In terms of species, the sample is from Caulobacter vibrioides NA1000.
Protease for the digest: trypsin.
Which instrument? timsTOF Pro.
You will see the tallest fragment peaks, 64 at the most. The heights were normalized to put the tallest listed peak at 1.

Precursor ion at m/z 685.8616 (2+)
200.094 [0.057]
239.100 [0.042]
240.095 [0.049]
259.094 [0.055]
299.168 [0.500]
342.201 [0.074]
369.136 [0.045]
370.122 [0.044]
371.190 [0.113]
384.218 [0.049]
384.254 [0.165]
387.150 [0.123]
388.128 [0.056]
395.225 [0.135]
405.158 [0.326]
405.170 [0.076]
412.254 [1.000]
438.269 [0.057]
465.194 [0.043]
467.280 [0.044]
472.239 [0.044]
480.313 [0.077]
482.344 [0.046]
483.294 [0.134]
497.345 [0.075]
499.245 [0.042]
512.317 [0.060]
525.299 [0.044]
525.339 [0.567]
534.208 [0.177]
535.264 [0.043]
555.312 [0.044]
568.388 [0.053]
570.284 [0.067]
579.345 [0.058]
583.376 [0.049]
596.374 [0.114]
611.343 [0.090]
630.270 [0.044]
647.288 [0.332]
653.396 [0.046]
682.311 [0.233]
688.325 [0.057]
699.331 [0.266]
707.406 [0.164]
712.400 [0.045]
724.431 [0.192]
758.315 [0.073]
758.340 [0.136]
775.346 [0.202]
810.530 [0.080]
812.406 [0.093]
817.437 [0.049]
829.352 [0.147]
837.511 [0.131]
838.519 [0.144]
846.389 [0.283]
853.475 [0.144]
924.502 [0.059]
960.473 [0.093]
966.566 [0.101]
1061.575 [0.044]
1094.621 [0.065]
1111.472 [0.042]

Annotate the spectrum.
412.254 = b4 | 525.339 = b5 | 299.168 = b3 | 647.288 = y5 | 405.158 = y3 | 846.389 = y7 | 775.346 = y6 | 724.431 = b7 | 534.208 = y4 | 707.406 = b7-17 | 829.352 = y7-17 | 395.225 = b4-17 | 837.511 = b8 | 387.150 = y3-18 | 596.374 = b6 | 371.190 = internal-QLE | 966.566 = b9 | 497.345 = a5 | 758.315 = y6-17 | 1094.621 = b10 | 579.345 = b6-17 | 388.128 = y3-17 | 259.094 = y2-18 | 630.270 = y5-17

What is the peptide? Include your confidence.
AINIIAQLEQEE
Confidence: 99%